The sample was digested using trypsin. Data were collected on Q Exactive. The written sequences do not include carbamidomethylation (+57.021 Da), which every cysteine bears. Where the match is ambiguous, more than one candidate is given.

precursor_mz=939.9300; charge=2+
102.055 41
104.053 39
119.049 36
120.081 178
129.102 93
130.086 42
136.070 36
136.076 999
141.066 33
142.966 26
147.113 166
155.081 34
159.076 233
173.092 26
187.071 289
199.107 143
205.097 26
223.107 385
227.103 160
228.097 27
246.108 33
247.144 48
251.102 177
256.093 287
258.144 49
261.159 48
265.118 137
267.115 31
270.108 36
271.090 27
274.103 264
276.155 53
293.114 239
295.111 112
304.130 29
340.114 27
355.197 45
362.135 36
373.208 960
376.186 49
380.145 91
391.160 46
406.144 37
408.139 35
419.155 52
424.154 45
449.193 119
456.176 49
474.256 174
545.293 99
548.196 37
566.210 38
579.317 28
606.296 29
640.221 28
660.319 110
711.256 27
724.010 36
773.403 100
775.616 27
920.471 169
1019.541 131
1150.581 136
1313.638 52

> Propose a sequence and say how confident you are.
DASYEYMVFLDATPEK [99%]

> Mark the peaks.
  147.113 y_1
  276.155 y_2
  373.208 y_3
  474.256 y_4
  545.293 y_5
  660.319 y_6
  773.403 y_7
  920.471 y_8
  1019.541 y_9
  1150.581 y_10
  1313.638 y_11
  187.071 b_2
  274.103 b_3
  566.210 b_5
  129.102 y_1-H2O
  130.086 y_1-NH3
  258.144 y_2-H2O
  355.197 y_3-H2O
  256.093 b_3-H2O
  419.155 b_4-H2O
  548.196 b_5-H2O
  711.256 b_6-H2O
  159.076 a_2
  246.108 a_3
  155.081 internal AT-H2O
  173.092 internal AT
  199.107 internal TP
  223.107 internal SY-CO
  227.103 internal PE
  247.144 internal VF
  251.102 internal SY
  261.159 internal FL
  265.118 internal YE-CO
  267.115 internal YM-CO
  293.114 internal YE
  295.111 internal YM
  362.135 internal SYE-H2O
  376.186 internal FLD
  380.145 internal SYE
  406.144 internal EYM-H2O
  424.154 internal EYM
  456.176 internal YEY
  102.055 immonium E
  104.053 immonium M
  120.081 immonium F
  136.076 immonium Y

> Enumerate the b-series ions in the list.
b2, b3 and b5.

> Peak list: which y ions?
y1, y2, y3, y4, y5, y6, y7, y8, y9, y10 and y11.

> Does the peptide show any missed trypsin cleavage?
None were missed.